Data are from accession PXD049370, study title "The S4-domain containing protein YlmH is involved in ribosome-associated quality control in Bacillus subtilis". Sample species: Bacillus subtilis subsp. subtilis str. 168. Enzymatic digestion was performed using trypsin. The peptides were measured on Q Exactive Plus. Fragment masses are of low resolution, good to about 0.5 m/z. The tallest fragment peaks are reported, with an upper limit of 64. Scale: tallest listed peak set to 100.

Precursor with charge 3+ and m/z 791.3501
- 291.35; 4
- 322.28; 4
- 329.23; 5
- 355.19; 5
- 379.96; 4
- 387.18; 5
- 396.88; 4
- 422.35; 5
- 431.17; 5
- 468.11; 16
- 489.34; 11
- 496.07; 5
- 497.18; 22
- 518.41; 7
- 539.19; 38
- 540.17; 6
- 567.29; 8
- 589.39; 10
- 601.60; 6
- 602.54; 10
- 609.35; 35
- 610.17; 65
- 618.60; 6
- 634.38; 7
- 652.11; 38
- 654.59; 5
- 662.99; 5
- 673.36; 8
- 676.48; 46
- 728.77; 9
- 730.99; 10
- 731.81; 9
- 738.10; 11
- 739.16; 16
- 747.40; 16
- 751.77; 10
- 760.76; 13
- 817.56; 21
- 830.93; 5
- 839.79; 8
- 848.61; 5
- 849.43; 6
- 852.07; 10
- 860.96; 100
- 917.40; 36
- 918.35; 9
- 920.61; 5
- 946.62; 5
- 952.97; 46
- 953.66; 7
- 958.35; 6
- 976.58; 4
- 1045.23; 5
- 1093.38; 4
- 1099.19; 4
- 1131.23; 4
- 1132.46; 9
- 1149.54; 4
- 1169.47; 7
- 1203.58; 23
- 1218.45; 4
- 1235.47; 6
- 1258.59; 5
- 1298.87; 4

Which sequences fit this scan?
[Gln->pyro-Glu]-QADGLALSGDEEPEETASADVER
Assignment confidence: 0.99

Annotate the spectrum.
518.41: y4 | 589.39: y5 | 676.48: y6 | 747.40: y7 | 489.34: y9^2+ | 1203.58: y11 | 602.54: y11^2+ | 817.56: y15^2+ | 860.96: y16^2+ | 917.40: y17^2+ | 952.97: y18^2+ | 1131.23: y22^2+ | 355.19: b4 | 468.11: b5 | 539.19: b6 | 652.11: b7 | 739.16: b8 | 1169.47: b12 | 852.07: y16-H2O^2+ | 839.79: b17-H2O^2+ | 976.58: b20-H2O^2+ | 540.17: b6 isotope

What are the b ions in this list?
b4, b5, b6, b7, b8 and b12.

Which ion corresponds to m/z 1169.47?
m/z: 1169.47 | Ion: b12 | Description: the first 12 residues (QADGLALSGDEE), charge 1+

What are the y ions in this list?
y4, y5, y6, y7, y9, y11, y15, y16, y17, y18 and y22.